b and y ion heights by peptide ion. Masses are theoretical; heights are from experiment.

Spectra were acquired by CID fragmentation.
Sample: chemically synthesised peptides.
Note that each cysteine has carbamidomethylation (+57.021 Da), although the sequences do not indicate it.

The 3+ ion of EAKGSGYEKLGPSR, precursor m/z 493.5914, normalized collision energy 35
265.632 = 14 [b6(2+)],
329.182 = 29 [b3],
359.204 = 29 [y3],
416.225 = 100 [y4],
529.309 = 71 [y5],
530.257 = 14 [b6],
575.796 = 71 [y11(2+)]

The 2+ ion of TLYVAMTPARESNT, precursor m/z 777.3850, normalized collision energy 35
378.202 = 8 [b3],
450.183 = 4 [y4],
477.271 = 8 [b4],
503.735 = 3 [y9(2+)],
539.253 = 1 [y10(2+)],
548.308 = 11 [b5],
552.797 = 2 [b10(2+)],
588.788 = 3 [y11(2+)],
606.284 = 7 [y5],
617.318 = 4 [b11(2+)],
660.834 = 33 [b12(2+)],
670.319 = 22 [y12(2+)],
677.321 = 5 [y6],
679.348 = 22 [b6],
717.856 = 100 [b13(2+)],
726.861 = 4 [y13(2+)],
875.422 = 37 [y8],
877.449 = 4 [b8],
948.486 = 5 [b9],
1006.462 = 23 [y9],
1077.499 = 22 [y10],
1104.587 = 10 [b10],
1176.568 = 8 [y11],
1233.630 = 4 [b11],
1320.662 = 6 [b12],
1339.631 = 3 [y12]

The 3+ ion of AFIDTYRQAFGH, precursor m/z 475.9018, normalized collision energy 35
219.113 = 32 [b2],
332.197 = 5 [b3],
358.185 = 3 [y6(2+)],
360.167 = 3 [y3],
431.204 = 1 [y4],
434.222 = 4 [b7(2+)],
439.717 = 7 [y7(2+)],
447.224 = 3 [b4],
490.241 = 16 [y8(2+)],
498.251 = 1 [b8(2+)],
533.769 = 3 [b9(2+)],
548.271 = 100 [b5],
559.262 = 3 [y5],
604.296 = 68 [y10(2+)],
677.831 = 8 [y11(2+)]

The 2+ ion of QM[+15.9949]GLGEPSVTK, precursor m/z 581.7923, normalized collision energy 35
248.160 = 7 [y2],
276.101 = 3 [b2],
446.207 = 3 [b4],
531.314 = 100 [y5],
632.271 = 7 [b6],
660.356 = 10 [y6],
717.378 = 73 [y7],
887.483 = 20 [y9]

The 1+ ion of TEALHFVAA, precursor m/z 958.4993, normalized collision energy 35
544.288 = 9 [y5],
552.278 = 13 [b5],
657.372 = 2 [y6],
699.346 = 51 [b6],
728.409 = 6 [y7],
798.414 = 100 [b7],
869.452 = 69 [b8]

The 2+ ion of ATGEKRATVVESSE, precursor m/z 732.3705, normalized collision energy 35
235.092 = 8 [y2],
322.124 = 7 [y3],
359.156 = 5 [b4],
451.167 = 14 [y4],
457.756 = 5 [b9(2+)],
487.251 = 2 [b5],
489.249 = 2 [y9(2+)],
507.291 = 20 [b10(2+)],
550.235 = 23 [y5],
553.296 = 29 [y10(2+)],
571.812 = 51 [b11(2+)],
615.328 = 42 [b12(2+)],
643.352 = 15 [b6],
646.328 = 19 [y12(2+)],
649.304 = 30 [y6],
658.844 = 40 [b13(2+)],
696.852 = 17 [y13(2+)],
714.389 = 97 [b7],
750.352 = 3 [y7],
815.437 = 20 [b8],
821.389 = 3 [y8],
914.505 = 63 [b9],
977.490 = 13 [y9],
1013.574 = 100 [b10],
1105.585 = 15 [y10],
1142.616 = 30 [b11],
1229.648 = 5 [b12],
1291.649 = 3 [y12]

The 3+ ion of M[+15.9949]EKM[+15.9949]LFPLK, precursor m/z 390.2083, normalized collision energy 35
130.602 = 2 [y2(2+)],
147.113 = 4 [y1],
179.128 = 4 [y3(2+)],
252.663 = 3 [y4(2+)],
260.197 = 2 [y2],
277.085 = 5 [b2],
333.153 = 11 [b5(2+)],
357.250 = 100 [y3],
382.722 = 2 [y6(2+)],
405.180 = 3 [b3],
406.688 = 31 [b6(2+)],
446.770 = 7 [y7(2+)],
455.214 = 3 [b7(2+)],
504.318 = 12 [y4],
511.756 = 4 [b8(2+)],
552.216 = 5 [b4],
617.402 = 4 [y5],
665.300 = 13 [b5],
812.368 = 2 [b6]

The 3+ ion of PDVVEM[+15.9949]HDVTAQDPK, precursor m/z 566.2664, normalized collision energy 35
213.087 = 6 [b2],
244.166 = 34 [y2],
312.155 = 5 [b3],
359.193 = 1 [y3],
411.224 = 3 [b4],
412.684 = 3 [b7(2+)],
437.219 = 2 [y8(2+)],
470.197 = 11 [b8(2+)],
487.251 = 2 [y4],
505.749 = 6 [y9(2+)],
519.732 = 7 [b9(2+)],
540.266 = 5 [b5],
558.288 = 10 [y5],
570.255 = 1 [b10(2+)],
579.266 = 5 [y10(2+)],
605.774 = 5 [b11(2+)],
643.788 = 5 [y11(2+)],
659.336 = 10 [y6],
669.803 = 5 [b12(2+)],
687.302 = 2 [b6],
693.322 = 12 [y12(2+)],
727.317 = 100 [b13(2+)],
742.856 = 13 [y13(2+)],
758.404 = 8 [y7],
775.843 = 2 [b14(2+)],
800.370 = 12 [y14(2+)],
824.361 = 1 [b7],
873.431 = 3 [y8],
939.388 = 2 [b8],
1038.456 = 5 [b9],
1139.504 = 2 [b10],
1210.541 = 1 [b11]

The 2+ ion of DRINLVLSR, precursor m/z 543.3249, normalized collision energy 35
175.119 = 3 [y1],
262.151 = 1 [y2],
272.135 = 2 [b2],
375.235 = 3 [y3],
474.303 = 4 [y4],
485.811 = 100 [y8(2+)],
587.388 = 2 [y5],
612.346 = 2 [b5],
701.430 = 6 [y6],
711.415 = 6 [b6],
814.515 = 8 [y7],
824.499 = 6 [b7],
911.531 = 5 [b8]

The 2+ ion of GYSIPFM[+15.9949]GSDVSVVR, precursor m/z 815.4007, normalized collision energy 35
308.124 = 4 [b3],
421.208 = 4 [b4],
460.288 = 5 [y4],
559.356 = 4 [y5],
605.300 = 83 [y11(2+)],
661.842 = 14 [y12(2+)],
674.383 = 2 [y6],
705.358 = 4 [y13(2+)],
761.415 = 2 [y7],
965.472 = 3 [y9],
1071.445 = 1 [b10],
1112.541 = 3 [y10],
1170.514 = 2 [b11],
1209.593 = 100 [y11],
1356.614 = 1 [b13],
1455.682 = 1 [b14]

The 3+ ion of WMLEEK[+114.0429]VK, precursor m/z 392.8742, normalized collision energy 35
147.113 = 19 [y1],
244.663 = 8 [y3(2+)],
246.181 = 41 [y2],
309.184 = 6 [y4(2+)],
318.127 = 14 [b2],
373.706 = 100 [y5(2+)],
430.248 = 76 [y6(2+)],
431.211 = 11 [b3],
466.221 = 10 [b6(2+)],
488.319 = 22 [y3],
495.768 = 42 [y7(2+)],
515.755 = 7 [b7(2+)],
560.254 = 18 [b4],
617.362 = 15 [y4],
689.296 = 5 [b5],
746.404 = 6 [y5]

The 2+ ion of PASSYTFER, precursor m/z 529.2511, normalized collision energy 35
169.097 = 13 [b2],
175.119 = 4 [y1],
256.129 = 8 [b3],
304.162 = 3 [y2],
343.161 = 5 [b4],
358.174 = 1 [y5(2+)],
451.230 = 9 [y3],
480.725 = 1 [y8(2+)],
506.225 = 8 [b5],
552.278 = 22 [y4],
607.272 = 3 [b6],
715.341 = 23 [y5],
802.373 = 21 [y6],
883.383 = 3 [b8],
889.405 = 100 [y7],
960.442 = 22 [y8]

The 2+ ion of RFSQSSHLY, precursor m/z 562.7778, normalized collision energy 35
182.081 = 2 [y1],
295.165 = 7 [y2],
415.699 = 100 [b7(2+)],
432.224 = 3 [y3],
472.241 = 77 [b8(2+)],
519.256 = 4 [y4],
606.299 = 5 [b5],
693.331 = 20 [b6],
830.390 = 26 [b7],
943.474 = 1 [b8]